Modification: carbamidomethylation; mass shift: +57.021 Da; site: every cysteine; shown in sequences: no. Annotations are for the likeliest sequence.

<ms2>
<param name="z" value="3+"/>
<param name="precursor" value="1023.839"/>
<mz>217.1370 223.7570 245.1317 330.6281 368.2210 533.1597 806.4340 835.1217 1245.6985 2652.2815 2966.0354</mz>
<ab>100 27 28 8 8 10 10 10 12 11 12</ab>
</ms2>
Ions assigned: y7 806.4340 | y11 1245.6985 | b2 245.1317 | a2 217.1370
Candidate: MIVDSEFLSQDEVAEMVLNLSDEKISK
Posterior probability: 60%
Measured neutral mass: 3068.495 Da

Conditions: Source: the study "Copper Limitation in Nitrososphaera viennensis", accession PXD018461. Material from Nitrososphaera viennensis EN76 was analysed. enzyme=trypsin. Instrument = Q Exactive Plus. Peaks come from MaxQuant's processed lists, in which most multiply charged fragments are given as 1+.